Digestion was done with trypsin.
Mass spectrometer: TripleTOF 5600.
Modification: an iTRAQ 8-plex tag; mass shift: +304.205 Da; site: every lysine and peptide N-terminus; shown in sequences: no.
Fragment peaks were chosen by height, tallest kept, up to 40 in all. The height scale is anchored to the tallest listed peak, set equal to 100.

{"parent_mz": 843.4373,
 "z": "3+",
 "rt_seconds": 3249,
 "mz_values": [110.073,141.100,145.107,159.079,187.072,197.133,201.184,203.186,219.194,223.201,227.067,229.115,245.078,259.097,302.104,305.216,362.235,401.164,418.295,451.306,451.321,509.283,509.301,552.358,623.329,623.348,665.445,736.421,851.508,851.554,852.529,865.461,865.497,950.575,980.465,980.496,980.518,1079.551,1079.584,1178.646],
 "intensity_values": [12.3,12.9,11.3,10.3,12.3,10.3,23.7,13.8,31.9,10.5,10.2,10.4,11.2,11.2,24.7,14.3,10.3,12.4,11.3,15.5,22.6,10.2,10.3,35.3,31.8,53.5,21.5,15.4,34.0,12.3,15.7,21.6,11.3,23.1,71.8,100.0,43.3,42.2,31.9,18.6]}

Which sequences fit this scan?
GFNIEDVVGEDVVGELTK
Probability correct: 0.99

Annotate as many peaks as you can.
- b6, 980.496
- b3, 623.348
- b7, 1079.551
- y2, 552.358
- y5, 851.508
- y6, 950.575
- y1, 451.321
- b5, 865.461
- y3, 665.445
- b8, 1178.646
- b4, 736.421
- internal VGED, 401.164
- internal GE, 187.072
- b2, 509.301
- b1, 362.235

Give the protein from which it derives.
Phosphotransferase (Ahy_A03g014503, A0A445DXW4), residues 244 to 261; number of other genes with the same peptide: 1.

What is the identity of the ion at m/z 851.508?
The peak at m/z 851.508 is the ion y5, which here means the last 5 residues (GELTK), charge 1+.

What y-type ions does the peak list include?
y1, y2, y3, y5 and y6.